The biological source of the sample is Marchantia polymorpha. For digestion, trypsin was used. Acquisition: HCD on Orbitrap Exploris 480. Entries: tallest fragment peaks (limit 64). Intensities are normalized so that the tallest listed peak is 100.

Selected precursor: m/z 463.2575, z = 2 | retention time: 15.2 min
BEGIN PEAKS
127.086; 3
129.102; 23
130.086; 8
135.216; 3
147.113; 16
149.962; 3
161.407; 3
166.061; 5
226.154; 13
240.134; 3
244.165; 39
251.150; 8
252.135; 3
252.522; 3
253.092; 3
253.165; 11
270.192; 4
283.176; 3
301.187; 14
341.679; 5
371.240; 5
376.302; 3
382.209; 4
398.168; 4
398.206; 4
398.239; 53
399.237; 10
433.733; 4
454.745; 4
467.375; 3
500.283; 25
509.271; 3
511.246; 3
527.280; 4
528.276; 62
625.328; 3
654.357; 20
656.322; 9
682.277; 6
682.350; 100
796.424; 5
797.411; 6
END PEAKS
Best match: LREEPGPK [0.99]
Mods: none; Molecular formula: C40H68N12O13; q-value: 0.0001; Protein: COP1-interacting protein 7 (AXG93_3544s1010, A0A176VPS5); Protein positions: 1173-1180; Taxon: Marchantia polymorpha; Observed mass: 924.500 Da; Residues whose order the peaks leave open: L1-R2
Fragment ions:
147.113  y1 +K
244.165  y2 +P
301.187  y3 +G
398.239  y4 +P
527.280  y5 +E
656.322  y6 +E
270.192  b2 +LR
399.237  b3 +E
528.276  b4 +E
625.328  b5 +P
682.350  b6 +G
341.679  b6²⁺
129.102  y1-H2O
130.086  y1-NH3
226.154  y2-H2O
283.176  y3-H2O
509.271  y5-H2O
398.206  y7-NH3²⁺
253.165  b2-NH3
382.209  b3-NH3
511.246  b4-NH3
371.240  a3
500.283  a4
654.357  a6
454.745  precursor-NH3²⁺
252.135  internal PGP